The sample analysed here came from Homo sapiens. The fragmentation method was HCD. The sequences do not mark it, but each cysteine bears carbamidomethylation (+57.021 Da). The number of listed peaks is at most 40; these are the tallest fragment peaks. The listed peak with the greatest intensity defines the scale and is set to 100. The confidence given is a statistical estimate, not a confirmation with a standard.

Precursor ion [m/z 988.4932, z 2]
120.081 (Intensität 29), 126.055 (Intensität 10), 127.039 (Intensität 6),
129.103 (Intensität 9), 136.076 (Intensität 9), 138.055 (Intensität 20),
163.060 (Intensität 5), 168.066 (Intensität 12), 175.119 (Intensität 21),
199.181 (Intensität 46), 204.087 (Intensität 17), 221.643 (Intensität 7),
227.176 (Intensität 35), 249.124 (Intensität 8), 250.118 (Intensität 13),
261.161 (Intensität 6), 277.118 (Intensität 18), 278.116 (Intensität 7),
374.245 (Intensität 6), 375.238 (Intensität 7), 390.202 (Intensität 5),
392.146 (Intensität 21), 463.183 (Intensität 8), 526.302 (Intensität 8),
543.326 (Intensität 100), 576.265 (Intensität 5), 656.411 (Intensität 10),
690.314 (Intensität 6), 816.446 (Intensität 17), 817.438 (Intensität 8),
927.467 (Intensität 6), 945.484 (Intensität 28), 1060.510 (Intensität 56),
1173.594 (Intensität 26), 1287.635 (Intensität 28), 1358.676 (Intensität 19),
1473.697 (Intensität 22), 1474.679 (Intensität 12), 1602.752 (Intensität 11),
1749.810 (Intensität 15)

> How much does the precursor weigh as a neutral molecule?
The calculation (m/z − 1.00728) × 2 returns 1974.972 Da.

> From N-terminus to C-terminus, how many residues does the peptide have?
Length: 17 residues.

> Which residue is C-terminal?
Arginine, R.

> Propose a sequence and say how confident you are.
{"IIFEDANLDECIPATVR": "99%"}

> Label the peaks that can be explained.
120.08  immonium F
175.12  y1
199.18  a2
227.18  b2
249.12  internal FE-CO
261.16  internal IF
277.12  internal FE
374.25  b3
375.24  y3
390.20  internal IFE
392.15  internal FED
463.18  internal FEDA
526.30  y5-NH3
543.33  y5
656.41  y6
816.45  y7
927.47  y8-H2O
945.48  y8
1060.51  y9
1173.59  y10
1287.64  y11
1358.68  y12
1473.70  y13
1602.75  y14
1749.81  y15

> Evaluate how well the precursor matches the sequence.
The error is -0.1 ppm, given a calculated m/z of 988.4933.